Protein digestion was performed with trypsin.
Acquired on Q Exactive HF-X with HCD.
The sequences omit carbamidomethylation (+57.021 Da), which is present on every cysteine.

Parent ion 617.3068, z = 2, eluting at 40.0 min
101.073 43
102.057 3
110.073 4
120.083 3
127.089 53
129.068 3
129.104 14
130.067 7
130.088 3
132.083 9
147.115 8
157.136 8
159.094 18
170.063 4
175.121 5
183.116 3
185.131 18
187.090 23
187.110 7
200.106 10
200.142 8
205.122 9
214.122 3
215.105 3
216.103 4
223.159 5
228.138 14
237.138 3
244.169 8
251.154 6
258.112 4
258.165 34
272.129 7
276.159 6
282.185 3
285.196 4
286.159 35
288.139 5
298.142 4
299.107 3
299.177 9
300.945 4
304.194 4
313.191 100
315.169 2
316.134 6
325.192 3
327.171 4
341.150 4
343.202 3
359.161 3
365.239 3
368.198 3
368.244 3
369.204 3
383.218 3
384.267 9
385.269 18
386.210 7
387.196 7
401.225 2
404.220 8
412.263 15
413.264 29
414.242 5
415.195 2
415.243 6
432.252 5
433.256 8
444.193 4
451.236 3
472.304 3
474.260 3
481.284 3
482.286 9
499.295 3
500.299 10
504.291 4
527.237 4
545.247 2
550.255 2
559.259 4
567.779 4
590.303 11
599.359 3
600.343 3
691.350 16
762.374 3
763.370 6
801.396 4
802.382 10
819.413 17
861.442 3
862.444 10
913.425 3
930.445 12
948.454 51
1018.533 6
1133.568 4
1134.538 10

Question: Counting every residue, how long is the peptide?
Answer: It contains 9 residues.

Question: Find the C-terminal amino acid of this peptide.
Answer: Lysine, written K.

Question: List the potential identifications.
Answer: VWEQTWQEK
Match probability: 99%
Competing matches: none found

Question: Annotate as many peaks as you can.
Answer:
  147.115 y1
  276.159 y2
  404.220 y3
  590.303 y4
  691.350 y5
  819.413 y6
  948.454 y7
  1134.538 y8
  286.159 b2
  129.104 y1-H2O
  130.088 y1-NH3
  386.210 y3-H2O
  387.196 y3-NH3
  801.396 y6-H2O
  802.382 y6-NH3
  930.445 y7-H2O
  559.259 y8-NH3 2+
  258.165 a2
  341.150 internal EQT-H2O
  359.161 internal EQT
  444.193 internal WEQ
  545.247 internal WEQT
  101.073 imm Q
  102.057 imm E
  159.094 imm W